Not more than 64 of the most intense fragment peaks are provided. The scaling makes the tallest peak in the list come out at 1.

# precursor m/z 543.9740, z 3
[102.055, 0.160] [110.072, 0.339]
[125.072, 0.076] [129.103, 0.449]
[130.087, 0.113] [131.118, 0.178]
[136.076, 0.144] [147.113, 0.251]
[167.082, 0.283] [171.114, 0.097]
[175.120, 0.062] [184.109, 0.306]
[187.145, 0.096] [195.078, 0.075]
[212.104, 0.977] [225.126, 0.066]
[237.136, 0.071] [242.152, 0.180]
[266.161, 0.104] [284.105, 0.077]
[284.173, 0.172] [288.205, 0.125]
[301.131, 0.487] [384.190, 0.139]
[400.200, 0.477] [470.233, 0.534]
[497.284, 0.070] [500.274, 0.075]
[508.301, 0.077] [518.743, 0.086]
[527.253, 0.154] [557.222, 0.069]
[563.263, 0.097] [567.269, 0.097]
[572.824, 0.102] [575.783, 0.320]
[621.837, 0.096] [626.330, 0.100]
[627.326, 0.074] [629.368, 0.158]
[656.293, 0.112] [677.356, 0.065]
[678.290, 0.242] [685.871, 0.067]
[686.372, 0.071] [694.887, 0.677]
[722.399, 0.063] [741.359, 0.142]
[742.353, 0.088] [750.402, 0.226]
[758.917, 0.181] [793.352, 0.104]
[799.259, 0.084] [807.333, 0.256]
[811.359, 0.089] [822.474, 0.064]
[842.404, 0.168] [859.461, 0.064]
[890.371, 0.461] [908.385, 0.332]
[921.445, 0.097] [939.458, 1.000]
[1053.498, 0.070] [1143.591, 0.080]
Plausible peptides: {"LQMLEERLENKVK": 0.99}
Elemental formula: C70H124N20O22S
Monoisotopic mass: 1628.8920 Da
Precursor mass error: +5.0 ppm
Matched intensity: 22%
Backbone bonds with an ion: 6 of 12
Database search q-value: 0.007
Source protein: Mobilization protein (C3Y92_20595, A0A4P6HVX8)
Protein positions: 9-21
Precursor neutral mass: 1628.900 Da
Stretches of unproven order: E6-V12
What each peak is:
  102.06 E immonium
  129.10 y1-H2O
  130.09 y1-NH3
  147.11 y1
  225.13 b2-NH3
  242.15 b2
  508.30 y8++
  572.82 y9++
  629.37 y10++
  686.37 y11-NH3++
  694.89 y11++
  750.40 y12-NH3++
  758.92 y12++
Likely also present: YHVYDETIPNPTDENVHK [z=4] - y2 284.17, b2 301.13, b3 400.20, y4 497.28, b4 563.26, y5 626.33, b5 678.29, y6 741.36, b6 807.33, y7 842.40, b7 908.39, y8 939.46, y9 1053.50

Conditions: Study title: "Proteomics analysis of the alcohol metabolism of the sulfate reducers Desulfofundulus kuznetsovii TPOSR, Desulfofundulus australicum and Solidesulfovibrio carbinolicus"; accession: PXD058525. Sample conditions: material: cells; genotype: wild type; treatment: electron donor: methanol; dose: 20 mM; medium: sulfate basal medium with cobalt and vitamin B12; time: mid-exponential phase. Proteins were proteolysed with trypsin. Fragment spectra were generated by HCD and measured on Orbitrap Exploris 480.